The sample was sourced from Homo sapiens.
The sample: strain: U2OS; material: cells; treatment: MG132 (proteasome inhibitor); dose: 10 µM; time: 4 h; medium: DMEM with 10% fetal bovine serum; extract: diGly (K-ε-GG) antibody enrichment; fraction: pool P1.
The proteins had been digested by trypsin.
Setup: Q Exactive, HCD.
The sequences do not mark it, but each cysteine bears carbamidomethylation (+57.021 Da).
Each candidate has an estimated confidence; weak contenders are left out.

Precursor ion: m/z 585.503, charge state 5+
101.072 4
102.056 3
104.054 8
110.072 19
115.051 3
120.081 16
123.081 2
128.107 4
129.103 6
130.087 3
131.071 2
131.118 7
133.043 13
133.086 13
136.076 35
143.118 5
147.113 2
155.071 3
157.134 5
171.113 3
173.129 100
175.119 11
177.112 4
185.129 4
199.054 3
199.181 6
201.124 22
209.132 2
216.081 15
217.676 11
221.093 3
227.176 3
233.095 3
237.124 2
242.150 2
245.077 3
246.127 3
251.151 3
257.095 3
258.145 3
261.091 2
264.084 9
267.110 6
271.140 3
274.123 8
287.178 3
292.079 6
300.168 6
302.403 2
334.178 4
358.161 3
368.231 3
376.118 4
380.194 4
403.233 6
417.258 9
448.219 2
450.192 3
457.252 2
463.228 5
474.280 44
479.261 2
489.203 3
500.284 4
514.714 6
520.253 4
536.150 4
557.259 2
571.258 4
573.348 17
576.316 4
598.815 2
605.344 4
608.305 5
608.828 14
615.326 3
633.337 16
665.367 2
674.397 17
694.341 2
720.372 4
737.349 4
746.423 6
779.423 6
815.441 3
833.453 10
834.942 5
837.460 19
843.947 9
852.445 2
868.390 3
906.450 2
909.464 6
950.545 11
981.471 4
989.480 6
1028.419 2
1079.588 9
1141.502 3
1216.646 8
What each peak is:
immonium E 102.056
immonium M 104.054
immonium H 110.072
immonium C(cam) 133.043
immonium Y 136.076
internal LG-CO 143.118
internal LG 171.113
a2 173.129
y1 175.119
internal II-CO 199.181
b2 201.124
y2(2+) 209.132
internal YG 221.093
internal II 227.176
internal ME-CO 233.095
internal ED 245.077
internal IC-CO 246.127
internal IH 251.151
b3 258.145
internal ME 261.091
internal CM-CO 264.084
internal HE 267.110
internal IC 274.123
y4(2+) 287.178
internal CM 292.079
internal GK(+114.04) 300.168
internal YGI 334.178
internal EDL 358.161
internal MED 376.118
internal IHE 380.194
y2 417.258
y3-NH3 457.252
internal GK(+114.04)Y 463.228
y3 474.280
internal DLIH 479.261
internal MEDL 489.203
b4 500.284
internal GK(+114.04)YG 520.253
internal CMED 536.150
y4 573.348
internal LGK(+114.04)Y 576.316
y9(2+) 608.828
y10(2+) 665.367
y5 674.397
b6 720.372
y12(2+) 779.423
b7-H2O 815.441
b7 833.453
y13-H2O(2+) 834.942
y6 837.460
y13(2+) 843.947
y14(2+) 909.464
y7 950.545
y15(2+) 989.480
y8 1079.588
y9 1216.646
Best candidate: SLGK(+114.04)YGIICMEDLIHEIYTVGK(+114.04)R (confidence 90%)
Modifications: a diglycine remnant of ubiquitin on K4 and a diglycine remnant of ubiquitin on K22
Chemical formula: C128H207N35O39S2
Calculated monoisotopic mass: 2922.4732 Da
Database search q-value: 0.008
Protein match: Large ribosomal subunit protein uL30 (RPL7, P18124)
Measured neutral mass: 2922.479 Da
Order taken from the database: S1-L2, Y5-G6, D12-L13